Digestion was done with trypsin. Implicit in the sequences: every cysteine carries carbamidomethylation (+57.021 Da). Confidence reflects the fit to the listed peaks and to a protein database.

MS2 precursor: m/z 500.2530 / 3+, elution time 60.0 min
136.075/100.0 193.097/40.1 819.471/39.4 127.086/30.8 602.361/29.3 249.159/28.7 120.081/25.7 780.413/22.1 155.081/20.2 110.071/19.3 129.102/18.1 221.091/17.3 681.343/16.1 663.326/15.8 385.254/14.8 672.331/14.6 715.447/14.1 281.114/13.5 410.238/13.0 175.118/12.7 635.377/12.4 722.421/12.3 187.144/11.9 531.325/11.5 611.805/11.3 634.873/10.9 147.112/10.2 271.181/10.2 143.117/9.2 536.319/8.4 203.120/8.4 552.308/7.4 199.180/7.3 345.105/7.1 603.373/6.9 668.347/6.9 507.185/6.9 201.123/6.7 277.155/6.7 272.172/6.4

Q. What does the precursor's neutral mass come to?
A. A neutral mass of 1497.737 Da follows from (m/z − 1.00728) × 3.

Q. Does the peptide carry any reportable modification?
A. Modifications to report: none.

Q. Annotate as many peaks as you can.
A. y1-18 = 129.10, immonium Y = 136.08, y1 = 147.11, a2 = 249.16, b2 = 277.16, internal DDN = 345.11, y4 = 531.33, y5 = 602.36, y10^2 = 611.81, y11^2 = 668.35, y6 = 715.45

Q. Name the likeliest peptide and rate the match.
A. YLDDNYLAVERK (fairly confident)

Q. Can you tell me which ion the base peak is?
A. The peak at m/z 136.075 belongs to immonium Y, i.e. the immonium ion of tyrosine.

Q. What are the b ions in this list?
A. b2.

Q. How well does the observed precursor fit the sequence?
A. The m/z should be 500.2561 in theory, so the error is -6.1 ppm.

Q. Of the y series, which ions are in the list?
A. y1, y4, y5, y6, y10 and y11.